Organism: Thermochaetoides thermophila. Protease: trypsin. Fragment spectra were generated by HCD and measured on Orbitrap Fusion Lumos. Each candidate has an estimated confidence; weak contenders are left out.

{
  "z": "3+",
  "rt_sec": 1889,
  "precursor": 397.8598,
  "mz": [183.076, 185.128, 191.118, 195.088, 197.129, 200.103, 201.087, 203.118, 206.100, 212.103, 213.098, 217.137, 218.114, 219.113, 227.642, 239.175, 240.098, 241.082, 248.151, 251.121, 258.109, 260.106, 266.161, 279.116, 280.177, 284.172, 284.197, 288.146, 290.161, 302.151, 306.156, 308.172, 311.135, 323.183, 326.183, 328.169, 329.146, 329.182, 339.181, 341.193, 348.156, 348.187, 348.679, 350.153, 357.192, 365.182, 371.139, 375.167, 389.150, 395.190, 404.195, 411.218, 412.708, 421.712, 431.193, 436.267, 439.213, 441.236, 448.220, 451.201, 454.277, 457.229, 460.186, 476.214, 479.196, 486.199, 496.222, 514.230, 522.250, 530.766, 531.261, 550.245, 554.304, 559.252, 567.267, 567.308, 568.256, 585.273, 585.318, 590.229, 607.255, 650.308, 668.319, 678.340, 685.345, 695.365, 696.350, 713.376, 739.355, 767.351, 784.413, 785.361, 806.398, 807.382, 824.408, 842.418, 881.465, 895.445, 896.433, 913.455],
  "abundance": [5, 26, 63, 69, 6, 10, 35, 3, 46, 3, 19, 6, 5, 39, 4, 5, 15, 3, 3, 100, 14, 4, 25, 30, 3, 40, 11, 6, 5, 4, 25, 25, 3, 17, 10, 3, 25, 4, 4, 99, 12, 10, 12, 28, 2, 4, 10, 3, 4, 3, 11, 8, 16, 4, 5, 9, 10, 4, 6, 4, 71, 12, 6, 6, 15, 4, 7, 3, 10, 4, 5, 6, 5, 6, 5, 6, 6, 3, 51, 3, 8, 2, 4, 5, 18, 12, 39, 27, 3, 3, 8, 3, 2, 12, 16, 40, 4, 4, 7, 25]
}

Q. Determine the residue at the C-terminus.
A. K, that is, lysine.

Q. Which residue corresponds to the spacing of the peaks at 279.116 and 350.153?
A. A residue mass of 71.037, that of alanine (A), matches the observed gap of 71.037.

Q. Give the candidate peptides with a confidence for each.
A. {"MFAEQMIGHK": "confident, 99%"}

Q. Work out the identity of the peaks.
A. 284.17 y(2) +HK, 341.19 y(3) +G, 454.28 y(4) +I, 227.64 y(4)(2+), 585.32 y(5) +M, 713.38 y(6) +Q, 357.19 y(6)(2+), 842.42 y(7) +E, 421.71 y(7)(2+), 913.46 y(8) +A, 457.23 y(8)(2+), 530.77 y(9)(2+) +F, 279.12 b(2) +MF, 350.15 b(3) +A, 479.20 b(4) +E, 607.26 b(5) +Q, 266.16 y(2)-H2O, 323.18 y(3)-H2O, 436.27 y(4)-H2O, 696.35 y(6)-NH3, 348.68 y(6)-NH3(2+), 824.41 y(7)-H2O, 412.71 y(7)-H2O(2+), 895.45 y(8)-H2O, 896.43 y(8)-NH3, 522.25 y(9)-NH3(2+), 590.23 b(5)-NH3, 514.23 b(9)-H2O(2+), 251.12 a(2), 451.20 a(4), 183.08 int AE-H2O, 191.12 int FA-CO, 195.09 int GH, 201.09 int AE, 219.11 int FA, 240.10 int EQ-H2O, 258.11 int EQ, 260.11 int QM, 302.15 int MIG, 308.17 int IGH, 311.14 int AEQ-H2O, 329.15 int AEQ, 348.16 int FAE, 371.14 int EQM-H2O, 389.15 int EQM, 439.21 int MIGH, 460.19 int AEQM, 476.21 int FAEQ
Likely also present: AQIPVMIHER/3 at m/z 398.55, with 200.10 b(2), 554.30 y(4), 685.35 y(5), 784.41 y(6), 881.47 y(7)